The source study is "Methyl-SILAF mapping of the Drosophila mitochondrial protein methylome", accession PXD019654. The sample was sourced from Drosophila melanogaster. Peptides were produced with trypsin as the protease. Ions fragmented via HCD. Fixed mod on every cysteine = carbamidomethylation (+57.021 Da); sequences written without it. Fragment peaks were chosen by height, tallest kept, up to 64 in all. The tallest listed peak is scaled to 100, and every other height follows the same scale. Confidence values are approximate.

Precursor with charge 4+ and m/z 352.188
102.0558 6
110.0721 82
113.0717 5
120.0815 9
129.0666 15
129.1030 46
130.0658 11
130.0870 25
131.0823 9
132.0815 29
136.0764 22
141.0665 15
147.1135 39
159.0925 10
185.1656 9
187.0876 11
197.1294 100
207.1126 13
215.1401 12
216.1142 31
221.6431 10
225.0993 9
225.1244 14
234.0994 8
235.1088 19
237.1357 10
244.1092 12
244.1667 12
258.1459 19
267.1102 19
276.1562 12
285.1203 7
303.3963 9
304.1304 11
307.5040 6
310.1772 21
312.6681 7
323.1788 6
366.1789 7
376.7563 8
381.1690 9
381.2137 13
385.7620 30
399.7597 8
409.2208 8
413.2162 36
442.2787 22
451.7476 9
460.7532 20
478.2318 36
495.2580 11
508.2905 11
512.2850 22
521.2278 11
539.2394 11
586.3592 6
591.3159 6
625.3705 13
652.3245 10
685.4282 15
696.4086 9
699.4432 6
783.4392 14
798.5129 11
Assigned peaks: 147.1135 -> y1+ +K, 276.1562 -> y2+ +E, 413.2162 -> y3+ +H, 207.1126 -> y3++, 512.2850 -> y4+ +V, 625.3705 -> y5+ +L, 696.4086 -> y6+ +A, 783.4392 -> y7+ +S, 460.7532 -> y8++ +H, 307.5040 -> y8+++, 129.1030 -> y1-H2O+, 130.0870 -> y1-NH3+, 258.1459 -> y2-H2O+, 495.2580 -> y4-NH3+, 451.7476 -> y8-H2O++, 225.1244 -> b2-H2O+, 102.0558 -> a1+, 215.1401 -> a2+, 366.1789 -> internal VHE, 381.1690 -> internal GWH, 409.2208 -> internal HSAL, 110.0721 -> imm(H), 159.0925 -> imm(W)
Call: ELGWHSALVHEK [0.99]
Chemical formula: C64H96N18O18
Explained intensity: 41%
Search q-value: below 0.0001
Protein: Rhythmically expressed gene 2 protein (Reg-2, Q94915)
Protein positions: 213-224
Protein's organism: Drosophila melanogaster
Order not shown by the fragments: E1-W4